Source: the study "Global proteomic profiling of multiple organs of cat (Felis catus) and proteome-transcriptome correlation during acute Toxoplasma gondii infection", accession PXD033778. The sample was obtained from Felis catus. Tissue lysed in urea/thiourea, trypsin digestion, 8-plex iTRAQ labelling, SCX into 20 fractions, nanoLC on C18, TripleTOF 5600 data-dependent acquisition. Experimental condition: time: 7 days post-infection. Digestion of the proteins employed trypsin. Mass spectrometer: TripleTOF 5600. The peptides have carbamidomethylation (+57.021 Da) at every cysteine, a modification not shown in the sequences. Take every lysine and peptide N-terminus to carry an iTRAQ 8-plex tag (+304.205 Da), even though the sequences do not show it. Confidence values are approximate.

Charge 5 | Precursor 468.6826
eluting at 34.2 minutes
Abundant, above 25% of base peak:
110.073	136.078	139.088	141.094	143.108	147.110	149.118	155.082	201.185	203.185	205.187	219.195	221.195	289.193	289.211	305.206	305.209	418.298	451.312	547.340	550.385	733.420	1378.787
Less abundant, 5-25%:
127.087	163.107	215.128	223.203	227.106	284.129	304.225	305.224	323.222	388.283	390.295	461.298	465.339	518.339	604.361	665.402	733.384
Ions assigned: 390.295 is a1; 418.298 is b1; 451.312 is y1; 547.340 is b2; 550.385 is y2; 604.361 is b3; 665.402 is y3
Rank 1: LEGELKGPELDVK
Assignment confidence: firm, 99%
Theoretical neutral mass: 2338.3876 Da | Share of listed intensity explained: 23% | Backbone bonds with an ion: 6 of 12 | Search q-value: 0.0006 | Protein: AHNAK nucleoprotein (AHNAK, A0ABI8ARF9) | Precursor neutral mass: 2338.377 Da